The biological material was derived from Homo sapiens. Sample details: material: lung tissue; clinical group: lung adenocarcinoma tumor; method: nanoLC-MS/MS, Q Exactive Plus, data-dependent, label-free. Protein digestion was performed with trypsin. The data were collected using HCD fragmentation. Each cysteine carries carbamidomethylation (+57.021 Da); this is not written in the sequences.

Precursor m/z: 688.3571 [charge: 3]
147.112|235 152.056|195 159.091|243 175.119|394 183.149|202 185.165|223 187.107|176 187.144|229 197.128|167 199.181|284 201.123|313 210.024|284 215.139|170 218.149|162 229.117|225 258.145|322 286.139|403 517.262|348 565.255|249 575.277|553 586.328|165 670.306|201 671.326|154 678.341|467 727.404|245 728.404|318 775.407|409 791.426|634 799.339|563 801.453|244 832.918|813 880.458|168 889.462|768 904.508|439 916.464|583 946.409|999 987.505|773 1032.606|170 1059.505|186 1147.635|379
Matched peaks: y1 +R (175.119), y4 +QMM (565.255), y5 +L (678.341), y6 +I (791.426), y7 +I (904.508), y8 +K (1032.606), y9 +D (1147.635), y13(2+) (775.407), y14(2+) +D (832.918), y15(2+) +L (889.462), b3 +N(deam)GI (286.139), y15-H2O(2+) (880.458), b7-H2O (670.306), b8-H2O (799.339), a3 (258.145), int. LD-CO (201.123), int. LD (229.117)
Best candidate: N(deam)GILDSSEVDKIILQMMR
Match probability: 0.99
Monoisotopic mass: 2062.0439 Da; Intensity explained: 49%; Bonds covered: 10 of 17; Source protein: Diacylglycerol kinase alpha (DGKA, P23743); Organism: Homo sapiens; Neutral mass: 2062.049 Da